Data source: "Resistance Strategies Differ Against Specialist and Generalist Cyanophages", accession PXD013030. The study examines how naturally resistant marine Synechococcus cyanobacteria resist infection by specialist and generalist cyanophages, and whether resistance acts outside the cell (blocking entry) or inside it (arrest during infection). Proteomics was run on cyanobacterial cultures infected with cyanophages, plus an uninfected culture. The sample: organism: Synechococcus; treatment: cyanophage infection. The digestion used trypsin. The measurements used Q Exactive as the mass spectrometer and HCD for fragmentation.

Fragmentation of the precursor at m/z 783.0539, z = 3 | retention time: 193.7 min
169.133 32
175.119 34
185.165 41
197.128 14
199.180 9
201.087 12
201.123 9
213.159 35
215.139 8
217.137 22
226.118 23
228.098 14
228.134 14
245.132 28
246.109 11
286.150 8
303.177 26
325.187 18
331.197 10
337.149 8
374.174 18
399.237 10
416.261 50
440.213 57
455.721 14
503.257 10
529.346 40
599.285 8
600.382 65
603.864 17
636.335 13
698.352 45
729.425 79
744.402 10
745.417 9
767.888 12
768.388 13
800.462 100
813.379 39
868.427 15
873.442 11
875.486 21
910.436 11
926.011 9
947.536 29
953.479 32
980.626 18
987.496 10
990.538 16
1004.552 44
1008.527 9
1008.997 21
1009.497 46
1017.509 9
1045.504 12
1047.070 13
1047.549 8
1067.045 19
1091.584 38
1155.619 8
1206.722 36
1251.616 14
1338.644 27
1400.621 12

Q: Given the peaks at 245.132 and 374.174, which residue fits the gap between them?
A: Observed difference: 129.042. Matching residue: glutamate (E). Residue mass: 129.043.

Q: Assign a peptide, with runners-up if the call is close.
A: LMEPQVDPVSC(cam)SGFAEAIIQR
Probability: 99%

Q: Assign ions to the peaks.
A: 800.462 [y7+]; 729.425 [y6+]; 600.382 [y5+]; 440.213 [int PQVD]; 416.261 [y3+]; 1009.497 [b9+]; 698.352 [b6+]; 1004.552 [y9+]; 529.346 [y4+]; 813.379 [b7+]; 1091.584 [y10+]; 175.119 [y1+]; 169.133 [int PV-CO]; 947.536 [y8+]; 245.132 [b2+]; 1338.644 [y12+]; 303.177 [y2+]; 226.118 [int PQ]; 217.137 [a2+]; 325.187 [int PQV]; 374.174 [b3+]; 1251.616 [y11+]; 197.128 [int PV]; 228.134 [int QV]; 636.335 [int PQVDPV]; 768.388 [y14++ 13C]; 767.888 [y14++]; 1400.621 [b13+]; 201.087 [int AE]; 910.436 [b8+]; 987.496 [y18++]; 399.237 [y3-NH3+]; 599.285 [b5+]; 286.150 [y2-NH3+]

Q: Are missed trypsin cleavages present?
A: No missed sites.

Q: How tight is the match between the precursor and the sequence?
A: The m/z calculates to 783.0522, so the error is +2.2 ppm.